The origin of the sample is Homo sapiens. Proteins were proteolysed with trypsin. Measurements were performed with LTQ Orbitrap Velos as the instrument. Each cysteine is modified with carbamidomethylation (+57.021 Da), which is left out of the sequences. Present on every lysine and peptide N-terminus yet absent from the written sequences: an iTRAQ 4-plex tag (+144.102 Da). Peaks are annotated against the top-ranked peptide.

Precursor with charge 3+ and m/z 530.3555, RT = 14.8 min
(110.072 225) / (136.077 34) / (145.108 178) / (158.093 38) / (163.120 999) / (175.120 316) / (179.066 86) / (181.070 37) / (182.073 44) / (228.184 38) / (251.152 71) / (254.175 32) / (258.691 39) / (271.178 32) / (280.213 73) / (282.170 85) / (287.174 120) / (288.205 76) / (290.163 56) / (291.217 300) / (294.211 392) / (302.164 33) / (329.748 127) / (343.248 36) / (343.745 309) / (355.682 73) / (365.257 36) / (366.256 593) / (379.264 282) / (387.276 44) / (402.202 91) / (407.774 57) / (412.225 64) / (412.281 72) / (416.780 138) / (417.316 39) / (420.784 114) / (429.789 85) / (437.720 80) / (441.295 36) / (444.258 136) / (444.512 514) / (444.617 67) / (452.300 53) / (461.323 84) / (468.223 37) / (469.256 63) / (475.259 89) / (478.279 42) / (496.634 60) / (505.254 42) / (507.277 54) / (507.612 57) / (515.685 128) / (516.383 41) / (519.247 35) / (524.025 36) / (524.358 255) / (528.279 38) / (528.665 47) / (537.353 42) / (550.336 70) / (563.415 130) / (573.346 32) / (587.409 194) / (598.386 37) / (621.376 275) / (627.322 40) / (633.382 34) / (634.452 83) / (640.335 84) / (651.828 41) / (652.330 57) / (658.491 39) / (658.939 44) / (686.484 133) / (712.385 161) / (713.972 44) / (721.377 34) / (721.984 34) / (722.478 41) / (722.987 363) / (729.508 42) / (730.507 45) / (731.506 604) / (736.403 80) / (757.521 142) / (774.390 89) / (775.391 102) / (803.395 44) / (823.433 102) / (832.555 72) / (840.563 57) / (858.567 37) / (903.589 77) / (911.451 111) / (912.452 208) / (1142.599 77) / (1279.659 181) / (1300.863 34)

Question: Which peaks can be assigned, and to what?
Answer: 291.22 y1+, 563.42 y2+, 634.45 y3+, 731.51 y4+, 366.26 y4++, 832.56 y5+, 416.78 y5++, 903.59 y6+, 452.30 y6++, 537.35 y8++, 516.38 b2+, 258.69 b2++, 587.41 b3+, 294.21 b3++, 686.48 b4+, 343.75 b4++, 757.52 b5+, 379.26 b5++, 858.57 b6+, 429.79 b6++, 407.77 y5-H2O++, 840.56 b6-H2O+, 420.78 b6-H2O++, 658.49 a4+, 524.36 precursor-H2O+++, 441.30 PAK internal, 145.11 tag ion

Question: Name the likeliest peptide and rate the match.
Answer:
1. KVAVATPAKK (secure)

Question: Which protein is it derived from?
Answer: Nucleolin (NCL, P19338), residues 71 to 80.

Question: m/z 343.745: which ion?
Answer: m/z 343.745 is assigned as b4++, that is, the first 4 residues (KVAV), charge 2+.

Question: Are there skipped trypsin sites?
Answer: 2, C-terminal to K1 and K9.